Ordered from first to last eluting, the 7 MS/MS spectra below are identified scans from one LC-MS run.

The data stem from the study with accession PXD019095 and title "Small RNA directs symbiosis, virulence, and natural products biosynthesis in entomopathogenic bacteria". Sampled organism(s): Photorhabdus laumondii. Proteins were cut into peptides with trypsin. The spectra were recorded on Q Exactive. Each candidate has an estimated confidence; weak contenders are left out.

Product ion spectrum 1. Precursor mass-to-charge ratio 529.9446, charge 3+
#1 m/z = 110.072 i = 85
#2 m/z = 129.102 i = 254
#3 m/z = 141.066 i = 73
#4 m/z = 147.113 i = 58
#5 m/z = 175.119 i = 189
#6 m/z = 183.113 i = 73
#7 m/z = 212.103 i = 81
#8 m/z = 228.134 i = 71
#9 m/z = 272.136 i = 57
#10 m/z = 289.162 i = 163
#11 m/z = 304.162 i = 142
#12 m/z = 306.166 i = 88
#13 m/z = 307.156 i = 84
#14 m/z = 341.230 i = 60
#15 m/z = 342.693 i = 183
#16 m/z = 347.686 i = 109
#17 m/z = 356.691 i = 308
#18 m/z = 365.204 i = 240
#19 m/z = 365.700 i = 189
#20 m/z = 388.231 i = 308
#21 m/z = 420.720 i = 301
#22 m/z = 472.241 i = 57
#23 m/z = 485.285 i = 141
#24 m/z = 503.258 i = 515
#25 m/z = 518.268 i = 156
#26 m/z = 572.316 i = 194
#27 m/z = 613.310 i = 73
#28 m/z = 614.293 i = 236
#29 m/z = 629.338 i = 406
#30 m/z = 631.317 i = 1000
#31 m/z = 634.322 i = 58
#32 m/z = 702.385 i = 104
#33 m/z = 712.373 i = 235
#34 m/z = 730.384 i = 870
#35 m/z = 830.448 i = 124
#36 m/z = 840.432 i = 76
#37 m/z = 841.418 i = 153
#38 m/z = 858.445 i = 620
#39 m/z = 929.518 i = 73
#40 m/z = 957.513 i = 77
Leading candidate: RIASGSGTQVQDVNR, probability 99%
Peak identities:
m/z 175.12: y1
m/z 228.13: int QV
m/z 272.14: y2-NH3
m/z 289.16: y2
m/z 306.17: b7-H2O++
m/z 307.16: y5-H2O++
m/z 341.23: b3
m/z 356.69: b8-H2O++
m/z 365.70: b8++
m/z 388.23: y3
m/z 420.72: b9-H2O++
m/z 485.29: b5
m/z 503.26: y4
m/z 572.32: b6
m/z 613.31: y5-H2O
m/z 614.29: y5-NH3
m/z 629.34: b7
m/z 631.32: y5
m/z 702.39: a8
m/z 712.37: b8-H2O
m/z 730.38: b8
m/z 830.45: a9
m/z 840.43: b9-H2O
m/z 841.42: b9-NH3
m/z 858.45: b9
m/z 929.52: a10
m/z 957.51: b10

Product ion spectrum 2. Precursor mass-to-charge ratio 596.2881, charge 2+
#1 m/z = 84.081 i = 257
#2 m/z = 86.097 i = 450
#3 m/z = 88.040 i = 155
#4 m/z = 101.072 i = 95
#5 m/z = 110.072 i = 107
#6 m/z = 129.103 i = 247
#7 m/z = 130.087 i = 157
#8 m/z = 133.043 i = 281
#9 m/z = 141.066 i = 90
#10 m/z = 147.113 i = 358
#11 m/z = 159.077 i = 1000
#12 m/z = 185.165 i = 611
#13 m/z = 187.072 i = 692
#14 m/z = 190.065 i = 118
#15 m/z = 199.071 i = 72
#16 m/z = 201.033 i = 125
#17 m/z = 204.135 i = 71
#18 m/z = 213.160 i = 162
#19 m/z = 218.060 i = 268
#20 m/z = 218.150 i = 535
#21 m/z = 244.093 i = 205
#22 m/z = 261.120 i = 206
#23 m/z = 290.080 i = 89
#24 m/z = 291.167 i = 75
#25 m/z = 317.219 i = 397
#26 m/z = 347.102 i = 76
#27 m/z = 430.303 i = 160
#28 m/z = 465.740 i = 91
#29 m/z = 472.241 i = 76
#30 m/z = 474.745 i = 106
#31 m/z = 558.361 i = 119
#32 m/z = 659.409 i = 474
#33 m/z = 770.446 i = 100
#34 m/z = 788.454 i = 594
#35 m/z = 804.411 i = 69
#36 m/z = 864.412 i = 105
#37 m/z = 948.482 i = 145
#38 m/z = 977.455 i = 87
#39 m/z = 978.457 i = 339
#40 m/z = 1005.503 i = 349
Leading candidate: DAGC[Carbamidomethyl]ETQIVAK, probability 99%
Peak identities:
m/z 84.08: imm K-NH3
m/z 86.10: imm L/I
m/z 88.04: a1
m/z 101.07: imm Q
m/z 129.10: y1-H2O
m/z 130.09: y1-NH3
m/z 133.04: imm C(cam)
m/z 147.11: y1
m/z 159.08: a2
m/z 185.17: int IV-CO
m/z 187.07: b2
m/z 190.07: int GC[Carbamidomethyl]-CO
m/z 213.16: int IV
m/z 218.06: int GC[Carbamidomethyl]
m/z 218.15: y2
m/z 244.09: b3
m/z 290.08: int C[Carbamidomethyl]E
m/z 317.22: y3
m/z 347.10: int GC[Carbamidomethyl]E
m/z 430.30: y4
m/z 465.74: y8-H2O++
m/z 472.24: int ETQI
m/z 474.75: y8++
m/z 558.36: y5
m/z 659.41: y6
m/z 770.45: y7-H2O
m/z 788.45: y7
m/z 948.48: y8
m/z 1005.50: y9

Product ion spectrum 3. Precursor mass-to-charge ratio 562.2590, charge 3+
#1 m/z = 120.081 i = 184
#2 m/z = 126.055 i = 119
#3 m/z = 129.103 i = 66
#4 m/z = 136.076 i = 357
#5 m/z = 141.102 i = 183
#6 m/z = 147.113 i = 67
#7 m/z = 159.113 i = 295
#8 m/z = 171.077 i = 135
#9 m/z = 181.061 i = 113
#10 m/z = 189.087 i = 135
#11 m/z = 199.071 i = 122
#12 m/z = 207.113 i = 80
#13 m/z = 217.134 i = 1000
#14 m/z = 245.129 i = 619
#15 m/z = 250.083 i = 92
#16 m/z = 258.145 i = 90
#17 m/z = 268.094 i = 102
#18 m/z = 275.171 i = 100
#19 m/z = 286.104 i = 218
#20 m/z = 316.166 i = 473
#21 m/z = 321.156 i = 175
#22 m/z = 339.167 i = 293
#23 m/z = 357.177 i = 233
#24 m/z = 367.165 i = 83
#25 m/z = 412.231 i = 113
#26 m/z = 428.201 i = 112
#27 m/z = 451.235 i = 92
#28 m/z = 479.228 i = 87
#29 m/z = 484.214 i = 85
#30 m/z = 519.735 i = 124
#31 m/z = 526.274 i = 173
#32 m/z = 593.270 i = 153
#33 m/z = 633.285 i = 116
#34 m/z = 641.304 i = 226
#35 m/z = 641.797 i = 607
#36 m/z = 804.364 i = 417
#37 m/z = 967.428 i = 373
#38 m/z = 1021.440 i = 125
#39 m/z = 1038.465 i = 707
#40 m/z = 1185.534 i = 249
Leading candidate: ESSVPFAYYDNHQK, probability 99%
Peak identities:
m/z 120.08: imm F
m/z 129.10: y1-H2O
m/z 136.08: imm Y
m/z 147.11: y1
m/z 189.09: a2
m/z 199.07: b2-H2O
m/z 217.13: int PF-CO
m/z 245.13: int PF
m/z 258.15: y2-NH3
m/z 275.17: y2
m/z 286.10: b3-H2O
m/z 316.17: int PFA
m/z 321.16: y5++
m/z 412.23: y3
m/z 479.23: int PFAY
m/z 484.21: y7++
m/z 519.74: y8++
m/z 526.27: y4
m/z 593.27: y9++
m/z 633.29: y10-NH3++
m/z 641.30: y5
m/z 641.80: y10++
m/z 804.36: y6
m/z 967.43: y7
m/z 1021.44: y8-NH3
m/z 1038.47: y8
m/z 1185.53: y9

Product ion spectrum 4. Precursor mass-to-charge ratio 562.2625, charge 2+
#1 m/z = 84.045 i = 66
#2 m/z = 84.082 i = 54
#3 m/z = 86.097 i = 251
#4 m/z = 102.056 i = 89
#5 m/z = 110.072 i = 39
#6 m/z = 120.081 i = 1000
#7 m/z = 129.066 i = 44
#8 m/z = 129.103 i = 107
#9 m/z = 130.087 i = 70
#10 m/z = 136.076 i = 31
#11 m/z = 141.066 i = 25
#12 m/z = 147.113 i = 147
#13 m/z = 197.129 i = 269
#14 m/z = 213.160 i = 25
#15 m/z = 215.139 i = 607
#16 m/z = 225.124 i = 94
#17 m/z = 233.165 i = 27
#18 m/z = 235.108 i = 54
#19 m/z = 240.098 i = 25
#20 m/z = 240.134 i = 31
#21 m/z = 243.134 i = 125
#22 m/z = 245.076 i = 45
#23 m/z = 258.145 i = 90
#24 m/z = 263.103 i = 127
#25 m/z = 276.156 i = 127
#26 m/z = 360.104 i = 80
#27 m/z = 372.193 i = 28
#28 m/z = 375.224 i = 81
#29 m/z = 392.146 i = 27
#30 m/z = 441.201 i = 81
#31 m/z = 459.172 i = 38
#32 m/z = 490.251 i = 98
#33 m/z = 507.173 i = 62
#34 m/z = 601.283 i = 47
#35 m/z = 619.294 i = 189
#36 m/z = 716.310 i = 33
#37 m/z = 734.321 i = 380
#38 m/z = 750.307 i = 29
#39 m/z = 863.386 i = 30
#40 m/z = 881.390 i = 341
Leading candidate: ELFDEDVEK, probability 99%
Peak identities:
m/z 84.05: imm E-H2O
m/z 84.08: imm K-NH3
m/z 86.10: imm L/I
m/z 102.06: a1
m/z 120.08: imm F
m/z 129.10: y1-H2O
m/z 130.09: y1-NH3
m/z 147.11: y1
m/z 215.14: a2
m/z 225.12: b2-H2O
m/z 235.11: int FD-CO
m/z 243.13: b2
m/z 245.08: int DE
m/z 258.15: y2-H2O
m/z 263.10: int FD
m/z 276.16: y2
m/z 360.10: int DED
m/z 372.19: b3-H2O
m/z 375.22: y3
m/z 392.15: int FDE
m/z 441.20: y7++
m/z 459.17: int DEDV
m/z 490.25: y4
m/z 507.17: int FDED
m/z 601.28: y5-H2O
m/z 619.29: y5
m/z 716.31: y6-H2O
m/z 734.32: y6
m/z 863.39: y7-H2O
m/z 881.39: y7

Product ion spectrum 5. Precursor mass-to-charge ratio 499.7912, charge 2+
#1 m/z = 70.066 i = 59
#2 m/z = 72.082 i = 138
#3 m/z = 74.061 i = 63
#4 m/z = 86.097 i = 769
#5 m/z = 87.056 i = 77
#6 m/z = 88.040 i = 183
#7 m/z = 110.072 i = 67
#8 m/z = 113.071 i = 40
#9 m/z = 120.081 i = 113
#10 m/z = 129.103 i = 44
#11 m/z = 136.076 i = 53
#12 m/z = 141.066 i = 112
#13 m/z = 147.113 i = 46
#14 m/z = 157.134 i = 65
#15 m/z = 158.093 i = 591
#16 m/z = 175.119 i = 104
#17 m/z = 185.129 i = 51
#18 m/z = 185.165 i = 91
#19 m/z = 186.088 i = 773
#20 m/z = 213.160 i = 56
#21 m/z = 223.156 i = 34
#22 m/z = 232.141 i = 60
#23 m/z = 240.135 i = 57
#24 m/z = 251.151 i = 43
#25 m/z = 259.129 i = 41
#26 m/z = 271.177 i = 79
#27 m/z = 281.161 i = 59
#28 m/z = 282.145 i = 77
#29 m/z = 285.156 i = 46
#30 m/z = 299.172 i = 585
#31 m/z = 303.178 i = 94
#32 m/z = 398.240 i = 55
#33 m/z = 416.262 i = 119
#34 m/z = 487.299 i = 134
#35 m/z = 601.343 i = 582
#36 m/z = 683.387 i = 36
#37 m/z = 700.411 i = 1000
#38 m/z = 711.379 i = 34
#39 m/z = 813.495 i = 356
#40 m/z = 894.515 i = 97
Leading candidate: NAIVNALAGR, probability 99%
Peak identities:
m/z 72.08: imm V
m/z 86.10: imm L/I
m/z 87.06: a1
m/z 157.13: int AI-CO
m/z 158.09: a2
m/z 175.12: y1
m/z 185.13: int AI
m/z 185.17: int IV-CO
m/z 186.09: b2
m/z 213.16: int IV
m/z 232.14: y2
m/z 271.18: a3
m/z 281.16: b3-H2O
m/z 282.15: b3-NH3
m/z 285.16: int VNA
m/z 299.17: b3
m/z 303.18: y3
m/z 398.24: b4
m/z 416.26: y4
m/z 487.30: y5
m/z 601.34: y6
m/z 683.39: y7-NH3
m/z 700.41: y7
m/z 813.50: y8

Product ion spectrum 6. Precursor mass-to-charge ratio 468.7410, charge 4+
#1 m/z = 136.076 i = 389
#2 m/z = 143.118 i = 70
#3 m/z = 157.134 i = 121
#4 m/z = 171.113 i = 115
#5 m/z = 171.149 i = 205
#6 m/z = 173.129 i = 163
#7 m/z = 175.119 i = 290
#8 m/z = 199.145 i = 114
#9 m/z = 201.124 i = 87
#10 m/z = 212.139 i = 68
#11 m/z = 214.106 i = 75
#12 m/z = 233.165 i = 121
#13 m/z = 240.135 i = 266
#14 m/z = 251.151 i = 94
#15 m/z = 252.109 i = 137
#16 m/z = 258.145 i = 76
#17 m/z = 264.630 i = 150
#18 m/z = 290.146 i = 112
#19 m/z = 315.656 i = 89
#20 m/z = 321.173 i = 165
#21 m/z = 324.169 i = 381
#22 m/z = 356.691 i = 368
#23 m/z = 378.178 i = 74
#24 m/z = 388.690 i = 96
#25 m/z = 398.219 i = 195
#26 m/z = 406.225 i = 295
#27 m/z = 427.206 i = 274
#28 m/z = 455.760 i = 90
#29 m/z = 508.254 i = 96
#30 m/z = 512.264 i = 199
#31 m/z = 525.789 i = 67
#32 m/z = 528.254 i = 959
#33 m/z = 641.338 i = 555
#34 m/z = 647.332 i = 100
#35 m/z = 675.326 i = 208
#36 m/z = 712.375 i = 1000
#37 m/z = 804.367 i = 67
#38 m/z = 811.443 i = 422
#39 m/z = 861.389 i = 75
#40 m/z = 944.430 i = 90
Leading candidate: FLHNYEGTVVAITHDR, probability 99%
Peak identities:
m/z 136.08: imm Y
m/z 143.12: int VA-CO
m/z 171.11: int VA
m/z 171.15: int VV-CO
m/z 173.13: int TV-CO
m/z 175.12: y1
m/z 199.15: int VV
m/z 201.12: int TV
m/z 214.11: y3++
m/z 233.17: a2
m/z 240.14: int GTV-H2O
m/z 251.15: int LH
m/z 252.11: int HN
m/z 258.15: int GTV
m/z 264.63: y4++
m/z 290.15: y2
m/z 321.17: y5++
m/z 356.69: y6++
m/z 398.22: b3
m/z 406.23: y7++
m/z 427.21: y3
m/z 455.76: y8++
m/z 512.26: b4
m/z 525.79: y10-H2O++
m/z 528.25: y4
m/z 641.34: y5
m/z 647.33: a5
m/z 675.33: b5
m/z 712.38: y6
m/z 804.37: b6
m/z 811.44: y7
m/z 861.39: b7
m/z 944.43: b8-H2O

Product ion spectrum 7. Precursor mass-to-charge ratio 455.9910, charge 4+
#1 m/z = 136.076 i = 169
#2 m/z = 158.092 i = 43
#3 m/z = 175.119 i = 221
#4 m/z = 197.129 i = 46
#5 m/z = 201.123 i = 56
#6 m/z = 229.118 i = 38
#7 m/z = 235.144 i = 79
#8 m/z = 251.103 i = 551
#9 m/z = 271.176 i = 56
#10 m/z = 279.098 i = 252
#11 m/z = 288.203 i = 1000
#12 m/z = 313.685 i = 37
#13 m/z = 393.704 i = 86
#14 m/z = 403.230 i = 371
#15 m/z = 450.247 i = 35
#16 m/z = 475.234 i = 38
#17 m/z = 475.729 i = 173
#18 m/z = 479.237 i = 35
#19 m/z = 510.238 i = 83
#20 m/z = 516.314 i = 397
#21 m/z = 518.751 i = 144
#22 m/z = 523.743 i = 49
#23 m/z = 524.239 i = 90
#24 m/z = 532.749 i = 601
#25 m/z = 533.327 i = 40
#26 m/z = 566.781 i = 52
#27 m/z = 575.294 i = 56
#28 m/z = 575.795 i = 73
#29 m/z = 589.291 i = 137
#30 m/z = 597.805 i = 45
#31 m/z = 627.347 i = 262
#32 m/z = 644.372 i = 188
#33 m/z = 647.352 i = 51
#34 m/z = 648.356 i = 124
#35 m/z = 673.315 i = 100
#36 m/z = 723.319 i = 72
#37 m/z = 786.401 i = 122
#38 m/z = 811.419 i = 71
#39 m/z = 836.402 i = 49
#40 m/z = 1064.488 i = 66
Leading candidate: DYIGHHLNNLQLDLR, probability 99%
Peak identities:
m/z 136.08: imm Y
m/z 158.09: y1-NH3
m/z 175.12: y1
m/z 201.12: int LD-CO
m/z 229.12: int LD
m/z 251.10: a2
m/z 271.18: y2-NH3
m/z 279.10: b2
m/z 288.20: y2
m/z 313.69: y5-H2O++
m/z 403.23: y3
m/z 475.73: b8++
m/z 479.24: int HLNN
m/z 516.31: y4
m/z 523.74: b9-H2O++
m/z 524.24: b9-NH3++
m/z 532.75: b9++
m/z 589.29: b10++
m/z 627.35: y5-NH3
m/z 644.37: y5
m/z 723.32: b6
m/z 836.40: b7
m/z 1064.49: b9